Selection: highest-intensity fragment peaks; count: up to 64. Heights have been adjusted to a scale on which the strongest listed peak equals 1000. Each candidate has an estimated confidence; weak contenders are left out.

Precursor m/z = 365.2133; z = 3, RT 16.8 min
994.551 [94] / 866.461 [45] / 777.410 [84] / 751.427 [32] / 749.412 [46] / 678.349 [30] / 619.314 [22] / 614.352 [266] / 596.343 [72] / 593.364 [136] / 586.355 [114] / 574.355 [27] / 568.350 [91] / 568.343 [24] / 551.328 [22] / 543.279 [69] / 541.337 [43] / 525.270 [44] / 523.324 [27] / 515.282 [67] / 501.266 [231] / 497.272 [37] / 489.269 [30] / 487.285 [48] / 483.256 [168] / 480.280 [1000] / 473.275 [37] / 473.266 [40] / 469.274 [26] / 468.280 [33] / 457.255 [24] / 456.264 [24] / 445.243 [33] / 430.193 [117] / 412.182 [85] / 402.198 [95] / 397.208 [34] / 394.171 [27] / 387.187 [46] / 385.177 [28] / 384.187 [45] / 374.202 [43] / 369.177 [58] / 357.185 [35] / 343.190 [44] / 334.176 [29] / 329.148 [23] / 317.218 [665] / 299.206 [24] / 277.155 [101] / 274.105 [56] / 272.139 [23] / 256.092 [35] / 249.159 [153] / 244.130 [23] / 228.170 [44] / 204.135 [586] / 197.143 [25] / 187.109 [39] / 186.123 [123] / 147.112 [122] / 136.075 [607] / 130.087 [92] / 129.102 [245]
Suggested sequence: VKDGTLYLGK
Match probability: 99%
Calculated mass: 1092.6179 Da; Error: +0.1 ppm; Intensity explained: 80%; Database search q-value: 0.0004; Neutral mass: 1092.618 Da
Interpreted peaks: {"147.112": "y1 +K", "204.135": "y2 +G", "317.218": "y3 +L", "480.280": "y4 +Y", "593.364": "y5 +L", "751.427": "y7 +GT", "866.461": "y8 +D", "994.551": "y9 +K", "228.170": "b2 +VK", "501.266": "b5 +DGT", "614.352": "b6 +L", "777.410": "b7 +Y", "129.102": "y1-H2O", "130.087": "y1-NH3", "186.123": "y2-H2O", "187.109": "y2-NH3", "299.206": "y3-H2O", "489.269": "y9-NH3++", "483.256": "b5-H2O", "596.343": "b6-H2O", "473.275": "a5", "586.355": "a6", "244.130": "int(KD)", "249.159": "int(LY-CO)", "256.092": "int(DGT-H2O)", "274.105": "int(DGT)", "277.155": "int(LY)", "334.176": "int(YLG)", "387.187": "int(DGTL)", "402.198": "int(KDGT)", "136.075": "imm Y"}

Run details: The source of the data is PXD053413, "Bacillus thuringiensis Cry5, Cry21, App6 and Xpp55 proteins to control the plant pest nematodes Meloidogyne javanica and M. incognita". Organism: Bacillus thuringiensis. The study tested the toxicity of Bacillus thuringiensis crystal proteins (Cry5, Cry21, App6, Xpp55) against the root-knot nematodes Meloidogyne javanica and M. incognita, in vitro and in planta with wild Bt strains. A single proteomic run was acquired, probably to identify the crystal proteins of a Bt strain. The enzyme used for digestion was trypsin. For these measurements the instrument was TripleTOF 6600.